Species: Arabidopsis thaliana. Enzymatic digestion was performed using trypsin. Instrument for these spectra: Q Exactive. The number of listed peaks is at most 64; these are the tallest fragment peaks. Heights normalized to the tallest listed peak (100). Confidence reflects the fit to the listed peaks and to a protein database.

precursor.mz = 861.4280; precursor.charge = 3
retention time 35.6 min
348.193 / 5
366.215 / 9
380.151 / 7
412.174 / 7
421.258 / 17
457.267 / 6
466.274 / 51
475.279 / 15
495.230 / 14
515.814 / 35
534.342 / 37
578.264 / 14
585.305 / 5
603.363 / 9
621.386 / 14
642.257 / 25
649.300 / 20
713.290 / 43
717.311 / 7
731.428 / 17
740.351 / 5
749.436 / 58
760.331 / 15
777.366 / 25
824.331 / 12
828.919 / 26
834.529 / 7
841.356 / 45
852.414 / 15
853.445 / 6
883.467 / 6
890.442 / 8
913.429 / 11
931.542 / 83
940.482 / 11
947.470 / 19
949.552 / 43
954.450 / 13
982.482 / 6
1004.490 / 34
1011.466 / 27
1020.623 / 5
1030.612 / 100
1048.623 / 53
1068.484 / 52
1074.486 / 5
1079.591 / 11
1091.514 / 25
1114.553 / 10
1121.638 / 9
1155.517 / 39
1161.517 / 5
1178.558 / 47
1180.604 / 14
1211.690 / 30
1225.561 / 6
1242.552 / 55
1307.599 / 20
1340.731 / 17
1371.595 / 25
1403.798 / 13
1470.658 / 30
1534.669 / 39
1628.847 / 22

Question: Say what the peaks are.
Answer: 348.193 y3 +NSK, 495.230 y4 +M(+15.99), 642.257 y5 +M(+15.99), 713.290 y6 +A, 841.356 y7 +Q, 954.450 y8 +I, 1011.466 y9 +G, 1068.484 y10 +G, 1155.517 y11 +S, 578.264 y11^2+, 1242.552 y12 +S, 1371.595 y13 +E, 1534.669 y14 +Y, 421.258 b4, 534.342 b5 +L, 621.386 b6 +S, 749.436 b7 +Q, 949.552 b9 +LS, 475.279 b9^2+, 1048.623 b10 +V, 1211.690 b11 +Y, 1340.731 b12 +E, 1628.847 b16, 649.300 y6-CH4SO, 777.366 y7-CH4SO, 824.331 y7-NH3, 412.174 y7-H2O^2+, 890.442 y8-CH4SO, 947.470 y9-CH4SO, 1004.490 y10-CH4SO, 1178.558 y12-CH4SO, 1307.599 y13-CH4SO, 1470.658 y14-CH4SO, 603.363 b6-H2O, 731.428 b7-H2O, 366.215 b7-H2O^2+, 931.542 b9-H2O, 466.274 b9-H2O^2+, 1030.612 b10-H2O, 515.814 b10-H2O^2+, 1020.623 a10

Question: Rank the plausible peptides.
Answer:
#1 HAVLLSQLSVYESSGGIQAM(+15.99)M(+15.99)NSK	99%

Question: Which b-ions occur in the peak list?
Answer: b4, b5, b6, b7, b9, b10, b11, b12 and b16.

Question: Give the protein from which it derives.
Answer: NAD(P)-binding domain-containing protein (C24_LOCUS6187, A0A5S9WTS3), residues 225 to 248; number of other genes with the same peptide: 4.